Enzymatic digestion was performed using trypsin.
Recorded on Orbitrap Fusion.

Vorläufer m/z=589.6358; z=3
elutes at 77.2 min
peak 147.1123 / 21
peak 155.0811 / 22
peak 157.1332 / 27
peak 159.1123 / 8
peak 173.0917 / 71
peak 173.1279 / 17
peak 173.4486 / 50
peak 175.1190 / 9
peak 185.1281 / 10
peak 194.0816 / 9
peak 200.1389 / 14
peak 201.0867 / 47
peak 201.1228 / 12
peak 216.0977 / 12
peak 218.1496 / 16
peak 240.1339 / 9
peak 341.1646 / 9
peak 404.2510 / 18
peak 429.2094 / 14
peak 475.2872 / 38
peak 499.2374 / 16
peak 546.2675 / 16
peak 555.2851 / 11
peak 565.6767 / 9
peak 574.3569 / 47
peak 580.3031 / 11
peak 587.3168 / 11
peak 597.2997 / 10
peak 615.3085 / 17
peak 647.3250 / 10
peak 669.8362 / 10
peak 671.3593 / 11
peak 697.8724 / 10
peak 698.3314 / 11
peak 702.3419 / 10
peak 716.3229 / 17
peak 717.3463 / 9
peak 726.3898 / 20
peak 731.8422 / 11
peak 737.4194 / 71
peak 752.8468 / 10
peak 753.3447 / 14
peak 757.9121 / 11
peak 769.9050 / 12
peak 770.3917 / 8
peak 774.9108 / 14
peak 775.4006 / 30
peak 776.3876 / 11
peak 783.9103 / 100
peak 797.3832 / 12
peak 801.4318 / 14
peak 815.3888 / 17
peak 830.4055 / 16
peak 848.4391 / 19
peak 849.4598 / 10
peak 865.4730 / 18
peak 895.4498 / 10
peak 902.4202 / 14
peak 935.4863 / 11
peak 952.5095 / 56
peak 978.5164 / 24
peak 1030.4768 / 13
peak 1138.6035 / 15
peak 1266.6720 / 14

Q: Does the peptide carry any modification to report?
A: No modification to report.

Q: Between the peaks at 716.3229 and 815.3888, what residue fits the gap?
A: Gap of 99.0659 observed, consistent with residue mass 99.0684 for valine (V).

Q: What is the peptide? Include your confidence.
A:
  AEDGKQSVSQYVASVAK 0.99

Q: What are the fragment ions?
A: 147.1123 -> y_1; 159.1123 -> y_3 2+; 173.0917 -> a_2; 200.1389 -> y_2-H2O; 201.0867 -> b_2; 201.1228 -> y_2-NH3; 216.0977 -> internal-QS; 218.1496 -> y_2; 404.2510 -> y_4; 429.2094 -> internal-DGKQ; 475.2872 -> y_5; 574.3569 -> y_6; 716.3229 -> b_7; 726.3898 -> y_14 2+; 737.4194 -> y_7; 774.9108 -> y_15-H2O 2+; 775.4006 -> y_15-NH3 2+; 783.9103 -> y_15 2+; 797.3832 -> b_8-H2O; 815.3888 -> b_8; 848.4391 -> y_16 2+; 865.4730 -> y_8; 902.4202 -> b_9; 935.4863 -> y_9-NH3; 952.5095 -> y_9; 1030.4768 -> b_10; 1138.6035 -> y_11; 1266.6720 -> y_12

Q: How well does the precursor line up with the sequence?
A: Since the calculated m/z is 589.6355, the error works out to +0.5 ppm.

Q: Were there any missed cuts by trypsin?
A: The missed-cleavage count is 1, with no cut after K5.